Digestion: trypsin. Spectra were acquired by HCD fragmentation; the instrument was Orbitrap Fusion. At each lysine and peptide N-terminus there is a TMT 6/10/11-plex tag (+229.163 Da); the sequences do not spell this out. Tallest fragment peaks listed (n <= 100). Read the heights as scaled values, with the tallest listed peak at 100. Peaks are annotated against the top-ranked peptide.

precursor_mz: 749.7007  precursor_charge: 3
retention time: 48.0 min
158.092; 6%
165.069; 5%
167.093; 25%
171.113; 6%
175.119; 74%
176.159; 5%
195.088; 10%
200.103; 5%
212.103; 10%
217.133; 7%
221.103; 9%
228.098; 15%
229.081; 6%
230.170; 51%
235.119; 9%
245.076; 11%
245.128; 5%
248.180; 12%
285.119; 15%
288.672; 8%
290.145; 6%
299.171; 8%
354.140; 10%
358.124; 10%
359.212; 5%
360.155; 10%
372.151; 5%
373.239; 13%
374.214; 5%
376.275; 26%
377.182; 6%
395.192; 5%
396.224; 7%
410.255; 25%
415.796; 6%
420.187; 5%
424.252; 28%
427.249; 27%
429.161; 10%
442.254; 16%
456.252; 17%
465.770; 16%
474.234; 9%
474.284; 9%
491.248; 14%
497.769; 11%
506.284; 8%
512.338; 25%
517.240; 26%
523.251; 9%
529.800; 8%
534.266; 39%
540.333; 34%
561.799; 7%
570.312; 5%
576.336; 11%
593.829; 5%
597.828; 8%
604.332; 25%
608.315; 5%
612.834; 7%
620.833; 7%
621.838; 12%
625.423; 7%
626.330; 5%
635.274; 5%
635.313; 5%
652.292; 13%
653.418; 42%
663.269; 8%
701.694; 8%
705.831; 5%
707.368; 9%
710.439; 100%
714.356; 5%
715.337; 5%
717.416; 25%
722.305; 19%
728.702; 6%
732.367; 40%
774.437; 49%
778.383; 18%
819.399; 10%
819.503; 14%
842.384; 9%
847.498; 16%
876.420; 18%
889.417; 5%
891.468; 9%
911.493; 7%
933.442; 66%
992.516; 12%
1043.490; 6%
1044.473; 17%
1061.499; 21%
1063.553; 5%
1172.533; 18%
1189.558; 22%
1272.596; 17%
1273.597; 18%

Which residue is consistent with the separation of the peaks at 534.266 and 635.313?
The gap is 101.047, which matches threonine (T), residue mass 101.048.

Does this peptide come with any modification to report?
Yes, it carries oxidation on M1 and oxidation on M7.

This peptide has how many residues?
It contains 18 residues.

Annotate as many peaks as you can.
175.119 [y1 +R] | 290.145 [y2 +D] | 534.266 [y4 +PF] | 635.313 [y5 +T] | 732.367 [y6 +P] | 819.399 [y7 +S] | 876.420 [y8 +G] | 933.442 [y9 +G] | 1061.499 [y10 +Q] | 1189.558 [y11 +Q] | 491.248 [b2 +M[+15.9949]N] | 604.332 [b3 +I] | 717.416 [b4 +L] | 774.437 [b5 +G] | 911.493 [b6 +H] | 456.252 [b6 2+] | 158.092 [y1-NH3] | 420.187 [y3-NH3] | 517.240 [y4-NH3] | 714.356 [y6-H2O] | 715.337 [y6-NH3] | 1043.490 [y10-H2O] | 1044.473 [y10-NH3] | 1172.533 [y11-NH3] | 1272.596 [y12-CH4SO] | 427.249 [b2-CH4SO] | 540.333 [b3-CH4SO] | 653.418 [b4-CH4SO] | 710.439 [b5-CH4SO] | 847.498 [b6-CH4SO] | 576.336 [a3] | 360.155 [int. PFD] | 230.170 [tag ion] | 1273.597 [y12-CH4SO M+1]

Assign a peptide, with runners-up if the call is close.
  M[+15.9949]NILGHM[+15.9949]QQGGSPTPFDR [confident, 99%]

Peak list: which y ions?
y1, y2, y4, y5, y6, y7, y8, y9, y10 and y11.

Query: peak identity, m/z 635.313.
The m/z 635.313 peak is y5, meaning the last 5 residues (TPFDR), charge 1+.

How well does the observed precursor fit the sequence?
Taking 749.6998 as the calculated m/z, the error equals +1.2 ppm.

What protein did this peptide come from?
ATP-dependent 6-phosphofructokinase (Pfk, P52034), residues 665 to 682 (other genes whose proteins hold it: 2).